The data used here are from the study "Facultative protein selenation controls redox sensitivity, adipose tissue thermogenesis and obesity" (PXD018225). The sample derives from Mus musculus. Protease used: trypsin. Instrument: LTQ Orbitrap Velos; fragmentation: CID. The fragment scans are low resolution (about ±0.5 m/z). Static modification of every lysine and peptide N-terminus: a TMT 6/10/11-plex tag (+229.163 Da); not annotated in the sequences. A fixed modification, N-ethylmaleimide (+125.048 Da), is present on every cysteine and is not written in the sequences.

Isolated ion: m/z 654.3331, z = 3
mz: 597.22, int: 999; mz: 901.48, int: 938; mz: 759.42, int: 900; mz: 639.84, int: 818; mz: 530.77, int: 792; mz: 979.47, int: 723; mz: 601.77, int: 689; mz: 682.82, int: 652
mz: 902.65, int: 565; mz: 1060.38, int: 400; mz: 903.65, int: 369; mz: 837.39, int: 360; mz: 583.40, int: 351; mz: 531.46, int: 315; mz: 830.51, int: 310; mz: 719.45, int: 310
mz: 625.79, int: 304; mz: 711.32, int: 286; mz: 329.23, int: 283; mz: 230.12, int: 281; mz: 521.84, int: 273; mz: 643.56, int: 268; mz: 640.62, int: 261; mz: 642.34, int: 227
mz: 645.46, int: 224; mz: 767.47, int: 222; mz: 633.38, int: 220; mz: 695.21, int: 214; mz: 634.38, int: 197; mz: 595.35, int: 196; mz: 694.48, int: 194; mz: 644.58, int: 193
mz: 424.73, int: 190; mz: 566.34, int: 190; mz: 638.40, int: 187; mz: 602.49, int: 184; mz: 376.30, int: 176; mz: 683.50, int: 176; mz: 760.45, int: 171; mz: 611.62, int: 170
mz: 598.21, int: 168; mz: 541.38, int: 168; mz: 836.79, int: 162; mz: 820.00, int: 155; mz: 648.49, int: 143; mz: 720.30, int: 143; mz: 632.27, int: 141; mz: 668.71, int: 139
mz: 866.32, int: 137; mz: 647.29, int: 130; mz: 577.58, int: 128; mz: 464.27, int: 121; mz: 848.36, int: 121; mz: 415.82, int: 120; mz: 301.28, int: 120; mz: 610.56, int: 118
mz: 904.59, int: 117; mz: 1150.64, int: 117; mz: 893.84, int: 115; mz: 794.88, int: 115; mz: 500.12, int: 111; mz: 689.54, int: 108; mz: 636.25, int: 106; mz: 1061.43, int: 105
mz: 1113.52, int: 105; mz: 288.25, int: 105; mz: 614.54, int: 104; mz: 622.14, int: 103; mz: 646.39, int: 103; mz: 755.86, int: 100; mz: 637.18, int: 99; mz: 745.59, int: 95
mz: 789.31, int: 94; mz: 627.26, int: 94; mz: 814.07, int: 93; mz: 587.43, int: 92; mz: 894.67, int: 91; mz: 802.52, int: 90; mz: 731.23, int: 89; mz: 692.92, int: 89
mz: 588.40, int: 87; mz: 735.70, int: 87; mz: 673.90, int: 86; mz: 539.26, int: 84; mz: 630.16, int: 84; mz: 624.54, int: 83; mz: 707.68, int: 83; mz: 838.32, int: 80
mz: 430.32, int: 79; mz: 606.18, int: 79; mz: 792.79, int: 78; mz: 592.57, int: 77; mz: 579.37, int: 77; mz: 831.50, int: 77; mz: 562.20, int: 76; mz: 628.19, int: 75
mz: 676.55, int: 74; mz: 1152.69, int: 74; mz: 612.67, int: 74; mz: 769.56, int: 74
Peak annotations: {"430.32": "b2", "500.12": "y3", "530.77": "y8++", "566.34": "y9++", "579.37": "y4-H2O", "597.22": "y4", "598.21": "y4 13C", "601.77": "y10++", "625.79": "b10++", "648.49": "parent-H2O+++", "682.82": "b11++", "711.32": "y5", "759.42": "b5", "760.45": "b5 13C", "830.51": "b6", "831.50": "b6 13C", "848.36": "y6", "893.84": "b14++", "901.48": "b7", "902.65": "b7 13C", "1060.38": "y8", "1061.43": "y8 13C", "1113.52": "b9 or y9-H2O"}
Proposed sequence: SLTLDAAPDHNPPCR
Certainty: near certain
Next best: none close
Elemental formula: C81[13C]4H134N23[15N]O27S | Precursor mass error: +5.1 ppm | Protein's organism: Mus musculus | Observed mass: 1959.977 Da